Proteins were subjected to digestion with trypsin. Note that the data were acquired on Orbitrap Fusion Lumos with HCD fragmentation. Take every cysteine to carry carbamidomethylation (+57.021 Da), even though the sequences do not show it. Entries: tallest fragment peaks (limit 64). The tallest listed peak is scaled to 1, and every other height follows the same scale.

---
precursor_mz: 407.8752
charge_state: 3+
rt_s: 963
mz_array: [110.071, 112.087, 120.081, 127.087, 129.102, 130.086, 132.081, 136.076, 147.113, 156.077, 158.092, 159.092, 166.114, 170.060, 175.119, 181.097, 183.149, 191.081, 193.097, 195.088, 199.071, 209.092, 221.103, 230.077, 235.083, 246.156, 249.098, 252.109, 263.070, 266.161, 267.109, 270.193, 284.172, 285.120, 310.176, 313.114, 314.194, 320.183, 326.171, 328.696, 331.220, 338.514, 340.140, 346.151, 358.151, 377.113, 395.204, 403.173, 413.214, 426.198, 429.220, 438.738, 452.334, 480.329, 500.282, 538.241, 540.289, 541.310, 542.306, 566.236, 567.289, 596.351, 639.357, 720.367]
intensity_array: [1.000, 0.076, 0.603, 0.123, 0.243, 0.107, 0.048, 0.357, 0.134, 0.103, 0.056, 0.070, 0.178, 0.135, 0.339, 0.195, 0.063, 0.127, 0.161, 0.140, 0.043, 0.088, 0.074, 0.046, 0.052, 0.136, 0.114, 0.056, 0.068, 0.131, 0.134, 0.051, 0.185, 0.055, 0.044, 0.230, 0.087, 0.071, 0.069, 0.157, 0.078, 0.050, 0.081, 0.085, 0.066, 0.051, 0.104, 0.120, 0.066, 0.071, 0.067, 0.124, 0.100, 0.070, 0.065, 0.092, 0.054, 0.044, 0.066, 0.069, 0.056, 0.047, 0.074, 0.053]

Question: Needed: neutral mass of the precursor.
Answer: 1220.604 Da, i.e. (m/z − 1.00728) × 3.

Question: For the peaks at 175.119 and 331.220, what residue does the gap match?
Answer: Gap of 156.101 observed, consistent with residue mass 156.101 for arginine (R).

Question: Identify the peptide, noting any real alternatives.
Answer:
1. (pyro)-QPHGYPLDRR: 99%

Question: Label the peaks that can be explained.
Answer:
| m/z | ion |
|---|---|
| 175.119 | y1 |
| 331.220 | y2 |
| 166.114 | y2^2 |
| 328.696 | y5^2 |
| 438.738 | y7^2 |
| 338.514 | y8^3 |
| 209.092 | b2 |
| 346.151 | b3 |
| 403.173 | b4 |
| 566.236 | b5 |
| 158.092 | y1-NH3 |
| 314.194 | y2-NH3 |
| 429.220 | y3-NH3 |
| 542.306 | y4-NH3 |
| 639.357 | y5-NH3 |
| 320.183 | y5-NH3^2 |
| 191.081 | b2-H2O |
| 181.097 | a2 |
| 538.241 | a5 |
| 195.088 | HG internal |
| 326.171 | PLD internal |
| 358.151 | HGY internal |
| 110.071 | H immonium |
| 112.087 | R-NH3 immonium |
| 136.076 | Y immonium |